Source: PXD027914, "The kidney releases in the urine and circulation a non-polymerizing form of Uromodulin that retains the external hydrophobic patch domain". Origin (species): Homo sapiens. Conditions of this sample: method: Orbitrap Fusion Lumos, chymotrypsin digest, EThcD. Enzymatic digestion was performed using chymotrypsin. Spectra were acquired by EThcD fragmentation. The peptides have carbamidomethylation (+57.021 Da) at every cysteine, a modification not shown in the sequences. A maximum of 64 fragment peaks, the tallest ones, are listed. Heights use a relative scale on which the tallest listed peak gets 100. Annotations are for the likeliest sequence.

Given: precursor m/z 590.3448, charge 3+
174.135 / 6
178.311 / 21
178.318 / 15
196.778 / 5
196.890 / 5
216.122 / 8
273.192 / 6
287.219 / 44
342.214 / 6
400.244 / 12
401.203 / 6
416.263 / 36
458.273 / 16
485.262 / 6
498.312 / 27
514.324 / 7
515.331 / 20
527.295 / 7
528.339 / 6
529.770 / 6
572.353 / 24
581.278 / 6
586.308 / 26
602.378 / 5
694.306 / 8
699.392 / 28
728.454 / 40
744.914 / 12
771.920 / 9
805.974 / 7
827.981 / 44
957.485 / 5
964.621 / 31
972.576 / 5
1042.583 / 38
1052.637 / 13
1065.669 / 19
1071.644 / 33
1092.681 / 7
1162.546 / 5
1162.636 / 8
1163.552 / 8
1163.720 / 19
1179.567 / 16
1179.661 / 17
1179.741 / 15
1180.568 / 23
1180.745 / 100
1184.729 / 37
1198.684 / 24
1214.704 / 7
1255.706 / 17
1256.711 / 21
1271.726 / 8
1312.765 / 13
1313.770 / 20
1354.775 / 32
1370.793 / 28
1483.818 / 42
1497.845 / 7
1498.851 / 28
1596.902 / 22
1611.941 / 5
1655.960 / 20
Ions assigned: 416.263 is y3 +QRL; 1214.704 is y10; 1271.726 is y11 +G; 1370.793 is y12 +V; 400.244 is z3 +QRL; 586.308 is z5 +EG; 699.392 is z6 +L; 1042.583 is z9 +FPV; 1198.684 is z10 +R; 1255.706 is z11 +G; 1354.775 is z12 +V; 1483.818 is z13 +E; 1596.902 is z14 +I; 174.135 is c1 +R; 287.219 is c2 +I; 515.331 is c4 +EV; 572.353 is c5 +G; 728.454 is c6 +R; 972.576 is c8 +FP; 1071.644 is c9 +V; 1184.729 is c10 +L; 1313.770 is c11 +E; 1498.851 is c13 +GQ; 827.981 is c14²⁺ +R; 273.192 is z2+H; 458.273 is z4+H; 1256.711 is z11+H; 514.324 is c4-H; 1312.765 is c11-H; 1497.845 is c13-H
Putative IDs:
1. RIEVGRFPVLEGQRL, 99%
Molecular formula: C79H133N25O21 | Calculated monoisotopic mass: 1768.0108 Da | Error: +1.0 ppm | Matched intensity: 59% | Protein match: Sulfhydryl oxidase 1 (QSOX1, O00391) | Protein positions: 313-327 | Residues whose order the peaks leave open: F7-P8